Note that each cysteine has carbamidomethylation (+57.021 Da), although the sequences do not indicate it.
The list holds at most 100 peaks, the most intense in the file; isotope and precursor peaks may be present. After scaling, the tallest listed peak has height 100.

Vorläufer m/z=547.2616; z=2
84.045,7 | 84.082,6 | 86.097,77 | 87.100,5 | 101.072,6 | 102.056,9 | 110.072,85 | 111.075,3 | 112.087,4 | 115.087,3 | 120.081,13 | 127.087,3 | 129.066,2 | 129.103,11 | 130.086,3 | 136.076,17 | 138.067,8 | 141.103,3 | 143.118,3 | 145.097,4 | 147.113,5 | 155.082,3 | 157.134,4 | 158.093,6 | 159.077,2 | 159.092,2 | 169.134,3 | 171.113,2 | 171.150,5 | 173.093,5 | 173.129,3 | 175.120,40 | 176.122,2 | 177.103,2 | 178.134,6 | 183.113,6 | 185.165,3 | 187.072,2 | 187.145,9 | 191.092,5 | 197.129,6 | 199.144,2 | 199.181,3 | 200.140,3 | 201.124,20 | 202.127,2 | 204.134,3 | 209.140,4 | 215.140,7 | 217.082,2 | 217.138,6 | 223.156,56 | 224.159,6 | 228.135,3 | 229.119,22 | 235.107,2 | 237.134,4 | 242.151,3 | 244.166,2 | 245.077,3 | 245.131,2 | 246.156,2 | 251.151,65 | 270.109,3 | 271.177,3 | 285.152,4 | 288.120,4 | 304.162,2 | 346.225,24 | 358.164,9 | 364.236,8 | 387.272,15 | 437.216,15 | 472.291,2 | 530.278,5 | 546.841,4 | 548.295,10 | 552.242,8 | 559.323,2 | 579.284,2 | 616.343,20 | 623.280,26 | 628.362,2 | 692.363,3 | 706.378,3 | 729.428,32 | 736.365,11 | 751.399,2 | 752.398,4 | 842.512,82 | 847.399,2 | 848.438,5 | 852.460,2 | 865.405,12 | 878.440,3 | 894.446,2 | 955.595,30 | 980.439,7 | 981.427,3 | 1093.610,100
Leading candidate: LDEIADFDR
Match probability: 0.99
Molecular formula: C47H72N12O18 | Calculated mass: 1092.5088 Da | Precursor mass error: -0.1 ppm | Intensity explained: 27% | Cleavages seen: 7 of 8 | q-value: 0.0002 | Organism: Streptomyces rimosus | Measured neutral mass: 1092.509 Da | Order taken from the database: F7-D8
What each peak is:
m/z 175.120: y1
m/z 437.216: y3
m/z 552.242: y4
m/z 623.280: y5
m/z 736.365: y6
m/z 865.405: y7
m/z 980.439: y8
m/z 229.119: b2
m/z 358.164: b3
m/z 158.093: y1-NH3
m/z 847.399: y7-H2O
m/z 201.124: a2
m/z 84.045: E-H2O immonium
m/z 86.097: L/I immonium
m/z 102.056: E immonium
m/z 112.087: R-NH3 immonium
m/z 120.081: F immonium
m/z 87.100: L/I immonium isotope
m/z 176.122: y1 isotope
m/z 202.127: a2 isotope

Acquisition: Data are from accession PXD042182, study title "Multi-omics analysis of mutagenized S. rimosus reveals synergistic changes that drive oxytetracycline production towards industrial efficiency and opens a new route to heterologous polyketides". The sample was obtained from Streptomyces rimosus subsp. rimosus. Experimental condition: material: cells. Protease used: trypsin. Instrument for these spectra: Q Exactive HF. Fragments with a clear isotope pattern were recalculated as singly charged ions.